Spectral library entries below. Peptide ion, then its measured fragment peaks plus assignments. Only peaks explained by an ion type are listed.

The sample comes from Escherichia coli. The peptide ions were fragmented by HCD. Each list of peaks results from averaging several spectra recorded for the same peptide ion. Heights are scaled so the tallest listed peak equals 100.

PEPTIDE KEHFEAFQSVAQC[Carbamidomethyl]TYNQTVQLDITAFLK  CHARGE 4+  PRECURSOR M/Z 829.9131
BEGIN PEAKS
(101.071, 42) "Q immonium"
(120.081, 25) "F immonium"
(129.102, 100) "y1-H2O"
(133.043, 10) "C(cam) immonium"
(136.076, 26) "Y immonium"
(240.135, 8) "b2-H2O"
(297.155, 8) "b7³⁺"
(478.299, 10) "y4"
(574.329, 23) "y10²⁺"
(579.352, 13) "y5"
(692.440, 8) "y6"
(742.344, 15) "b6"
(807.458, 37) "y7"
(920.543, 36) "y8"
(1017.467, 9) "b8"
(1031.567, 11) "y9-NH3"
(1048.602, 58) "y9"
(1104.495, 7) "b9"
(1147.661, 34) "y10"
(1203.561, 8) "b10"
(1204.550, 9) "b10 isotope"
(1248.713, 19) "y11"
(1274.632, 8) "b11"
END PEAKS
Estimated confidence: very high, 99%

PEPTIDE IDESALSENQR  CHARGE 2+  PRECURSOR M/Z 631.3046
BEGIN PEAKS
(87.056, 16) "N immonium"
(102.055, 14) "E immonium"
(175.119, 41) "y1"
(201.123, 38) "a2"
(229.118, 73) "b2"
(314.098, 12) "internal DES-H2O"
(332.103, 38) "internal DES"
(358.160, 12) "b3"
(403.145, 10) "internal DESA"
(417.220, 15) "y3"
(546.263, 19) "y4"
(633.294, 100) "y5"
(746.378, 67) "y6"
(817.415, 38) "y7"
(904.447, 44) "y8"
(1033.488, 27) "y9"
(1148.516, 22) "y10"
END PEAKS
Estimated confidence: very high, 99%

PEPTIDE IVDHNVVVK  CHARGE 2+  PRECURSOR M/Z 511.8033
BEGIN PEAKS
(129.102, 100) "y1-H2O"
(130.087, 72) "y1-NH3"
(147.113, 96) "y1"
(185.165, 100) "a2"
(213.160, 21) "b2"
(225.098, 15) "internal DH-CO"
(228.171, 8) "y2-H2O"
(246.182, 36) "y2"
(252.109, 24) "internal HN"
(253.093, 48) "internal DH"
(313.188, 12) "internal NVV"
(348.215, 31) "y6²⁺"
(351.179, 13) "internal HNV"
(367.135, 31) "internal DHN"
(405.727, 32) "y7²⁺"
(444.320, 10) "y4"
(450.248, 14) "internal HNVV"
(455.263, 33) "y8²⁺"
(558.362, 25) "y5"
(579.290, 32) "b5"
(650.359, 10) "a6"
(678.356, 65) "b6"
(695.420, 26) "y6"
(777.427, 30) "b7"
(810.448, 65) "y7"
(909.516, 16) "y8"
END PEAKS
Estimated confidence: very high, 99%

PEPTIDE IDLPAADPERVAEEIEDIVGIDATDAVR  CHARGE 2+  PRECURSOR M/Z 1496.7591
BEGIN PEAKS
(345.225, 28) "y3"
(460.253, 1) "y4"
(632.337, 32) "y6"
(747.365, 3) "y7"
(917.469, 4) "y9"
(1016.538, 2) "y10"
(1036.042, 5) "y19²⁺"
(1036.538, 7) "y19²⁺ isotope"
(1129.623, 23) "y11"
(1140.584, 3) "y21-NH3²⁺"
(1244.651, 4) "y12"
(1373.698, 4) "y13"
(1377.704, 3) "b13"
(1382.713, 41) "y26²⁺"
(1383.207, 100) "y26²⁺ isotope"
(1486.787, 3) "y14"
(1487.779, 5) "y14 isotope"
(1488.256, 9) "precursor-NH3²⁺"
(1506.746, 2) "b14"
(1615.821, 3) "y15"
(1748.869, 2) "b16"
(1815.899, 2) "y17"
(2361.198, 9) "b22"
(2362.183, 15) "b22 isotope"
(2648.300, 6) "b25"
(2649.301, 11) "b25 isotope"
END PEAKS
Estimated confidence: very high, 99%